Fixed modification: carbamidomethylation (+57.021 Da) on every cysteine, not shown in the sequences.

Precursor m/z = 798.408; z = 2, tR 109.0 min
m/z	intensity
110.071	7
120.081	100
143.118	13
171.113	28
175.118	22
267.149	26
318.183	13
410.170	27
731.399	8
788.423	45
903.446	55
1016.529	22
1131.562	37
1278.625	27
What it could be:
1. AVFFDIDGTLLNDR [99%]
Calculated mass: 1594.7991 Da | Explained intensity: 92% | Backbone bonds with an ion: 8 of 13 | Protein's organism: Streptococcus mutans | Order taken from the database: A1-V2, T9-D13
Peak labels: 175.118: y1 +R, 731.399: y6, 788.423: y7 +G, 903.446: y8 +D, 1016.529: y9 +I, 1131.562: y10 +D, 1278.625: y11 +F, 171.113: b2 +AV, 318.183: b3 +F, 143.118: a2, 410.170: internal-FFD, 120.081: Imm-F

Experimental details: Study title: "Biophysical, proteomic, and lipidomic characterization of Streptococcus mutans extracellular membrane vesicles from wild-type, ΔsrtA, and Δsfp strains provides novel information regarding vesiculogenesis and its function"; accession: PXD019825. The specimen is from Streptococcus mutans serotype C. Experimental condition: material: cytoplasmic membrane; medium: Terleckyj defined medium; genotype: sfp deletion. Peptides were produced with trypsin as the protease. The measurements were made on Q Exactive HF.